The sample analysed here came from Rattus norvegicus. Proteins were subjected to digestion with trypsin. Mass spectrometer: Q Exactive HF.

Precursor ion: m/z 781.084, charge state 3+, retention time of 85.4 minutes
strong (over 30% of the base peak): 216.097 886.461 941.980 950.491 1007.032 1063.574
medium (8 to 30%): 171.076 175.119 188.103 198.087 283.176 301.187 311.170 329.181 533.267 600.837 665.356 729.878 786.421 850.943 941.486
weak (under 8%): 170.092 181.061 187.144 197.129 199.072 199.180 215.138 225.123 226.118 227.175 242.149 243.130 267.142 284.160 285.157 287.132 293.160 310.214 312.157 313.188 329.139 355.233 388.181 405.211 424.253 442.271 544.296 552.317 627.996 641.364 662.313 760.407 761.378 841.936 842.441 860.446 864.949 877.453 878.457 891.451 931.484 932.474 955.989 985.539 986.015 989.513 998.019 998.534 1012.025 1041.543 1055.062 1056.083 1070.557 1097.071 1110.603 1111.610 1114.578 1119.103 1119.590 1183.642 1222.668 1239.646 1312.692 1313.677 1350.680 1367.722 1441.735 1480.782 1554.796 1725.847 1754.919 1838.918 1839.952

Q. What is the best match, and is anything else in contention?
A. NTLLQAELEELRAVVEQTER - 99%

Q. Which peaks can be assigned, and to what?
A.
1007.032 → y17++
950.491 → y16++
886.461 → y15++
1063.574 → y18++
216.097 → b2
941.980 → y16-NH3++
329.181 → b3
850.943 → y14++
311.170 → b3-H2O
188.103 → a2
941.486 → y16-H2O++
786.421 → y13++
198.087 → b2-H2O
600.837 → y10++
175.119 → y1
301.187 → a3
729.878 → y12++
665.356 → y11++
533.267 → y4
931.484 → y8
761.378 → y6
199.180 → int LL-CO
842.441 → y7-H2O
242.149 → int LQ
312.157 → b3-NH3
215.138 → int TL
187.144 → int TL-CO
841.936 → y14-H2O++
662.313 → y5
227.175 → int LL
1055.062 → y18-NH3++
544.296 → y9++
860.446 → y7
1070.557 → y9-NH3
355.233 → int LLQ
1312.692 → y11-NH3
424.253 → b4-H2O
388.181 → y3-NH3
1441.735 → y12-NH3
1183.642 → y10-NH3
199.072 → b2-NH3
998.019 → y17-H2O++
197.129 → int TL-H2O
287.132 → y2-NH3
1554.796 → y13-NH3
877.453 → y15-H2O++
641.364 → b6
313.188 → int LQA
405.211 → y3
552.317 → b5-H2O

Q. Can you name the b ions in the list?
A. b2, b3 and b6.

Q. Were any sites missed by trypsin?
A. 1, located after R12.

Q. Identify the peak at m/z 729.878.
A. The ion y12++ gives the peak at m/z 729.878; it corresponds to the last 12 residues (EELRAVVEQTER), charge 2+.